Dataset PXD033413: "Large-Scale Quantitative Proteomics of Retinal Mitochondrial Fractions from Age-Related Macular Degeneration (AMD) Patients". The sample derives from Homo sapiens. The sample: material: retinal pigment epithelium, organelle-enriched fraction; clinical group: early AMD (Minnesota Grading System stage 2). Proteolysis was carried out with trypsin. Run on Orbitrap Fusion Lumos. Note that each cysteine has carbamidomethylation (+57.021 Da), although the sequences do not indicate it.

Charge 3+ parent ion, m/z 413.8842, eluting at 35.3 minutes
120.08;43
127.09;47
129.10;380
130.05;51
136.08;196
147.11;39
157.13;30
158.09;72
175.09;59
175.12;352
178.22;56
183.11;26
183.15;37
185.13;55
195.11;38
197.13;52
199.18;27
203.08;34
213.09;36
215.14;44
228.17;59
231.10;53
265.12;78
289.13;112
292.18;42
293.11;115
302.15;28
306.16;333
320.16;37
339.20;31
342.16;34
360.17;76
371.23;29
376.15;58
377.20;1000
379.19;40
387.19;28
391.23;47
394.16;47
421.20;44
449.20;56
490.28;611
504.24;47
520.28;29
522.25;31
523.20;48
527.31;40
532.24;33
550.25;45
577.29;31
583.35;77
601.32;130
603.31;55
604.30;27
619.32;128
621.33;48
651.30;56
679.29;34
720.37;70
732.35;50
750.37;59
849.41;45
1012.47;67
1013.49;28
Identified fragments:
175.12	y1
306.16	y2
377.20	y3
490.28	y4
619.32	y5
720.37	y6
849.41	y7
1012.47	y8
228.17	b2
391.23	b3
520.28	b4
621.33	b5
750.37	b6
158.09	y1-NH3
289.13	y2-NH3
360.17	y3-NH3
601.32	y5-H2O
603.31	b5-H2O
157.13	int(LA-CO)
175.09	int(AM-CO)
185.13	int(LA)
203.08	int(AM)
213.09	int(ET-H2O)
231.10	int(ET)
265.12	int(YE-CO)
293.11	int(YE)
376.15	int(YET-H2O)
394.16	int(YET)
421.20	int(KYE)
522.25	int(KYET)
136.08	Y immonium
Likeliest peptide: VKYETELAMR, probability 98%
Modified residues: none | Formula: C54H90N14O17S | Monoisotopic mass: 1238.6329 Da | Explained intensity: 71% | Bonds covered: 8 of 9 | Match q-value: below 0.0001 | Protein: Keratin, type I cytoskeletal 18 (KRT18, P05783) | Protein positions: 166-175 | Species: Homo sapiens | Order not shown by the fragments: V1-K2